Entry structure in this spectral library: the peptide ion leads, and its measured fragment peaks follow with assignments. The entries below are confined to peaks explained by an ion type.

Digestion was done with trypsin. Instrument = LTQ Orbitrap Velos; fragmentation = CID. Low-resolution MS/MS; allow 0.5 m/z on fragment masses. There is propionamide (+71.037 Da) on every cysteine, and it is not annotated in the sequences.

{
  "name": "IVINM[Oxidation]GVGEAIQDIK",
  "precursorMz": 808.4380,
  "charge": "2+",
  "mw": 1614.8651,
  "ms2": {"375.27": [11, "y3"],"503.33": [21, "y4"],"587.44": [7, "b5"],"588.81": [10, "y11²⁺"],"616.42": [17, "y5"],"627.48": [8, "b6-NH3"],"644.52": [6, "b6"],"645.93": [36, "y12²⁺"],"687.44": [25, "y6"],"702.48": [100, "y13²⁺"],"743.45": [28, "b7"],"752.13": [9, "y14²⁺"],"783.51": [12, "b8-NH3"],"816.54": [9, "y7"],"873.53": [100, "y8"],"874.52": [21, "y8+i"],"901.52": [9, "a9"],"929.55": [9, "b9"],"972.66": [12, "y9"],"1000.54": [14, "b10"],"1029.62": [47, "y10"],"1030.62": [15, "y10+i"],"1113.64": [19, "b11"],"1114.72": [7, "b11+i"],"1176.74": [14, "y11"],"1241.79": [13, "b12"],"1290.69": [28, "y12"],"1356.79": [15, "b13"],"1403.89": [7, "y13"],"1469.72": [14, "b14"]}
}
Conf.: 99%

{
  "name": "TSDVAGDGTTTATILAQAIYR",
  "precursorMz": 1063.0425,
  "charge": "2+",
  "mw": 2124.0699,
  "ms2": {"338.23": [9, "y2"],"451.22": [8, "y3"],"522.35": [24, "y4"],"646.31": [9, "b7"],"650.36": [27, "y5"],"721.40": [59, "y6"],"722.21": [9, "y6+i"],"804.40": [8, "b9"],"817.57": [9, "y7-NH3 or y16-H2O²⁺"],"834.47": [100, "y7"],"835.46": [17, "y7+i"],"887.44": [8, "b10-H2O"],"947.60": [32, "y8"],"988.48": [9, "b11-H2O"],"1048.67": [72, "y9"],"1049.67": [22, "y9+i"],"1119.71": [45, "y10"],"1120.79": [11, "y10+i"],"1160.56": [11, "b13-H2O"],"1178.59": [9, "b13"],"1220.80": [46, "y11"],"1221.81": [17, "y11+i"],"1291.78": [24, "b14"],"1321.80": [46, "y12"],"1322.89": [18, "y12+i"],"1386.67": [18, "b15-H2O"],"1404.63": [19, "b15"],"1422.84": [15, "y13"],"1457.79": [10, "b16-H2O"],"1475.75": [15, "b16"],"1479.86": [45, "y14"],"1480.92": [9, "y14+i"],"1585.84": [9, "b17-H2O"],"1594.98": [10, "y15"],"1603.91": [18, "b17"],"1651.81": [34, "y16"],"1652.94": [15, "y16+i"],"1674.75": [9, "b18"],"1723.08": [9, "y17"],"1724.12": [9, "y17+i"],"1788.01": [14, "b19"],"1951.02": [8, "b20"]}
}
Conf.: 99%

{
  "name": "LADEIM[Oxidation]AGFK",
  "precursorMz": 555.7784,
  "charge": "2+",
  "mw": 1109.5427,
  "ms2": {"185.06": [13, "b2"],"294.29": [4, "y2"],"300.17": [7, "b3"],"351.24": [6, "y3"],"422.33": [10, "y4"],"429.25": [11, "b4"],"463.70": [13, "y8²⁺"],"499.30": [7, "y9²⁺"],"524.34": [6, "b5-H2O"],"542.39": [8, "b5"],"546.60": [20, "precursor-H2O²⁺"],"569.28": [29, "y5"],"570.34": [5, "y5+i"],"682.45": [31, "y6"],"689.42": [5, "b6"],"760.32": [4, "b7"],"811.45": [19, "y7"],"812.52": [5, "y7+i"],"817.54": [5, "b8"],"926.51": [100, "y8"],"927.50": [34, "y8+i"],"964.48": [7, "b9"],"965.58": [3, "b9+i"],"997.59": [12, "y9"],"998.57": [6, "y9+i"]}
}
Conf.: 99%